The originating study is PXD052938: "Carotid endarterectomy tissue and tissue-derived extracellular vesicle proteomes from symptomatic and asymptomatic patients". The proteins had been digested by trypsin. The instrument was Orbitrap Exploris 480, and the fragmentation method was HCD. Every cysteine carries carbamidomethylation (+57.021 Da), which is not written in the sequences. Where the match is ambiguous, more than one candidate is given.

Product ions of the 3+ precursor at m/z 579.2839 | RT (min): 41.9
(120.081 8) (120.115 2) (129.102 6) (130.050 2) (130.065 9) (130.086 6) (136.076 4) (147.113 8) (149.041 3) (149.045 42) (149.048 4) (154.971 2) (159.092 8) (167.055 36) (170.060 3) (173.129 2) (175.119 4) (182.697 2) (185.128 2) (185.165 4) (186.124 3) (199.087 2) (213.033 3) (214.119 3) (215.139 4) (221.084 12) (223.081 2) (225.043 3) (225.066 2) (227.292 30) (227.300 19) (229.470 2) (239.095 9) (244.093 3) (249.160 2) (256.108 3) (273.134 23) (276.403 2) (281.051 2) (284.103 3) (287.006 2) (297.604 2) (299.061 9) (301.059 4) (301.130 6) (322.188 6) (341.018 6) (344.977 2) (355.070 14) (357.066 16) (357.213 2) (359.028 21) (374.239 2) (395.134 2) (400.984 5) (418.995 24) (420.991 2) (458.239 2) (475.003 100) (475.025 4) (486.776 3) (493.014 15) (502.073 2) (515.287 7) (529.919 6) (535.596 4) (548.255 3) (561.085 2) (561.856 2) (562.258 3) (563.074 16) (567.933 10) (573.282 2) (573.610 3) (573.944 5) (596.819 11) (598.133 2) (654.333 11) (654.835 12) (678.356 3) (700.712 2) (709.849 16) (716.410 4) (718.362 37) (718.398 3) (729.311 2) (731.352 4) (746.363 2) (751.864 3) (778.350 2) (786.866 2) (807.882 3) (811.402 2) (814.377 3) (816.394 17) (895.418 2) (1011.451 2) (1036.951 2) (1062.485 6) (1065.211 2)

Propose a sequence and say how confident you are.
NWQDYGVREVDQVK (0.99)

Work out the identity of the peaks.
129.102 y1-H2O
130.086 y1-NH3
136.076 immonium Y
147.113 y1
159.092 immonium W
273.134 a2
284.103 b2-NH3
301.130 b2
357.213 y3-NH3
374.239 y3
486.776 y8²⁺
515.287 y9²⁺
573.282 p-H2O³⁺
573.610 p-NH3³⁺
573.944 p-NH3³⁺ M+1
596.819 y10²⁺
654.333 y11²⁺
654.835 y11²⁺ M+1
709.849 y12-NH3²⁺
718.362 y12²⁺
811.402 y13²⁺

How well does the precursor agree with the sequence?
Calculated m/z 579.2848 implies an error of -1.5 ppm.

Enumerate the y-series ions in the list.
y1, y3, y8, y9, y10, y11, y12 and y13.

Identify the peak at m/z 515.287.
The m/z 515.287 peak is y9²⁺, meaning the last 9 residues (GVREVDQVK), charge 2+.